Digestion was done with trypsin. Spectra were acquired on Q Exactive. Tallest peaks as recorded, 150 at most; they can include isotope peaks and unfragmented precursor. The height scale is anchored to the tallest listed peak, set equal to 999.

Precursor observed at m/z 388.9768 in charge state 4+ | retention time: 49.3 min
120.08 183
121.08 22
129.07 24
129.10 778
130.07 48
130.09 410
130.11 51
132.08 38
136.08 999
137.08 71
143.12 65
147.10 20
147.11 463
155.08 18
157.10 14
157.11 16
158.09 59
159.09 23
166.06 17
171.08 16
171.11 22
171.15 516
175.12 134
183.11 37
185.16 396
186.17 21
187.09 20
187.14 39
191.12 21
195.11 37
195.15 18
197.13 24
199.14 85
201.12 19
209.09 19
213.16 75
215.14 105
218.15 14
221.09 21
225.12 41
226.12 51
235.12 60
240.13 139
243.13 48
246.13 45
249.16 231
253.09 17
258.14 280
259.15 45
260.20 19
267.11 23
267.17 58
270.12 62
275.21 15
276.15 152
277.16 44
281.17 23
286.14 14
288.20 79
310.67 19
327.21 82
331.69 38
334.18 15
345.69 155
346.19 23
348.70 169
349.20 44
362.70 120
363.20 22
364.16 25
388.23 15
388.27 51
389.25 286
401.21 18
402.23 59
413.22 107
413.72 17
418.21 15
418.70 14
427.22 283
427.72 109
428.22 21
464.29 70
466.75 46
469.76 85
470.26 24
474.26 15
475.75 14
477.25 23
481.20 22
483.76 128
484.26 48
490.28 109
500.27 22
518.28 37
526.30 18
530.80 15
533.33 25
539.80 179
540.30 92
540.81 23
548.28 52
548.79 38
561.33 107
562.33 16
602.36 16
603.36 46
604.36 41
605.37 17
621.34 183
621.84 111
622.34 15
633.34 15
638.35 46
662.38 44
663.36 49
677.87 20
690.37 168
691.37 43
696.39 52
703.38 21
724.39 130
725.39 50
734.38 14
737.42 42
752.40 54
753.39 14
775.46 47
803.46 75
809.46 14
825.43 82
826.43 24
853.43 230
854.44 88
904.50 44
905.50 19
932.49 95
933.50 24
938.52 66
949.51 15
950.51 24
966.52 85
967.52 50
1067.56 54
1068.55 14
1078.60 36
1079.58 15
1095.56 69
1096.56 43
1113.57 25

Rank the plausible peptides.
1) VVLYGIRPHELEK, 0.99

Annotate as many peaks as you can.
129.10 is y1-H2O, 130.09 is y1-NH3, 130.11 is y1-H2O M+1, 136.08 is immonium Y, 137.08 is immonium Y M+1, 147.11 is y1, 171.15 is a2, 199.14 is b2, 258.14 is y2-H2O, 259.15 is y2-H2O M+1, 276.15 is y2, 277.16 is y2 M+1, 327.21 is int(GIR), 334.18 is int(LYG), 364.16 is int(PHE), 477.25 is int(PHEL), 490.28 is int(YGIR), 500.27 is y4-H2O, 518.28 is y4, 530.80 is y9-H2O^2, 539.80 is y9^2, 540.30 is y9^2 M+1, 540.81 is y9^2 M+2, 621.34 is y10^2, 621.84 is y10^2 M+1, 622.34 is y10^2 M+2, 677.87 is y11^2, 734.38 is y6-H2O, 752.40 is y6, 753.39 is y6 M+1, 1078.60 is y9

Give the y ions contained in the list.
y1, y2, y4, y6, y9, y10 and y11.